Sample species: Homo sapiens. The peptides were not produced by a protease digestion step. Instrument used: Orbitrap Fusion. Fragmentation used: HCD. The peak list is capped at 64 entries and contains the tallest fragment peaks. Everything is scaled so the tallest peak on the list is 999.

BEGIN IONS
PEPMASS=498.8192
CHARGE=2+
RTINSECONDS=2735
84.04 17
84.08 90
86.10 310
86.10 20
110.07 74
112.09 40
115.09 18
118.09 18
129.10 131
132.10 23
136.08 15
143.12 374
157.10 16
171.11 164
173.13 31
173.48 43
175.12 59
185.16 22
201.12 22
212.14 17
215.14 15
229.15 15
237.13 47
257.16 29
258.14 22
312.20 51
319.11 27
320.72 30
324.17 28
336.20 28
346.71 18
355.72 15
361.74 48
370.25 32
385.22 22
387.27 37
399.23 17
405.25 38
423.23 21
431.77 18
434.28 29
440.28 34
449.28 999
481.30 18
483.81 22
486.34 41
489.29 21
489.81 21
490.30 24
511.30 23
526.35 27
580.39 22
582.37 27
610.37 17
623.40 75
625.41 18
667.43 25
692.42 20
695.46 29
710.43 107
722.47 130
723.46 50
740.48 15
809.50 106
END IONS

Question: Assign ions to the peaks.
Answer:
143.12  a2
86.10  Imm-L/I
171.11  b2
722.47  y6-NH3
809.50  y7-NH3
361.74  y6-NH3(2+)
486.34  y4
112.09  Imm-R-NH3
405.25  y7-NH3(2+)
387.27  y3
440.28  b8(2+)
370.25  y6(2+)
257.16  y2-NH3
582.37  a6
490.30  prec-NH3(2+)
511.30  b5
258.14  b3
489.81  prec-H2O(2+)
118.09  y1
625.41  y5-NH3
431.77  b8-NH3(2+)
610.37  b6

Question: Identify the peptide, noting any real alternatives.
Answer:
  GLSPRVIRV	confident